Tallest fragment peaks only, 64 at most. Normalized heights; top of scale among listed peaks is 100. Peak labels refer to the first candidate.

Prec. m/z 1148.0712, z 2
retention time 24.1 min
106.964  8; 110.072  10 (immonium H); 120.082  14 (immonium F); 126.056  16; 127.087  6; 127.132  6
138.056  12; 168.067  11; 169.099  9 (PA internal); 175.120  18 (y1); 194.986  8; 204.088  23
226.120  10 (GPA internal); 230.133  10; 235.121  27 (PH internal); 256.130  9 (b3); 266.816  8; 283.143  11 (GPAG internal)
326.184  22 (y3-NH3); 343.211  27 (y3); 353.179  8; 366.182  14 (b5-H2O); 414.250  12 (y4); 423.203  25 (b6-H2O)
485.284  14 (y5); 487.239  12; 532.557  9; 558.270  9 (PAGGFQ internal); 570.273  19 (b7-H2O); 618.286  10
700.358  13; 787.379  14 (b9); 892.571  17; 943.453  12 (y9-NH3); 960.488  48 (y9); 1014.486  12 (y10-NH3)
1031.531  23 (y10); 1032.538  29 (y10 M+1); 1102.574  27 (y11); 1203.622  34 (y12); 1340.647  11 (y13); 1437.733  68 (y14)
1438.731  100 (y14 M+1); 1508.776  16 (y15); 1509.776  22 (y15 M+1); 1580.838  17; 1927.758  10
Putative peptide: TGPAGGFQAAPHTAAPYSQAAPAR 0.99
Formula: C101H151N31O31; Theoretical neutral mass: 2294.1192 Da; Explained intensity: 76%; Bond coverage: 12 of 23; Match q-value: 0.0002; Source protein: Rabphilin-3A (Rph3a, P47708); Taxon: Mus musculus; Residues whose order the peaks leave open: T1-P3, A4-A9, P16-Q19, P22-A23

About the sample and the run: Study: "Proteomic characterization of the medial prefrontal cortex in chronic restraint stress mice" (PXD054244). Sample organism: Mus musculus. Conditions of this sample: material: medial prefrontal cortex. Enzymatic digestion was performed using trypsin. Note that the instrument was Orbitrap Fusion Lumos.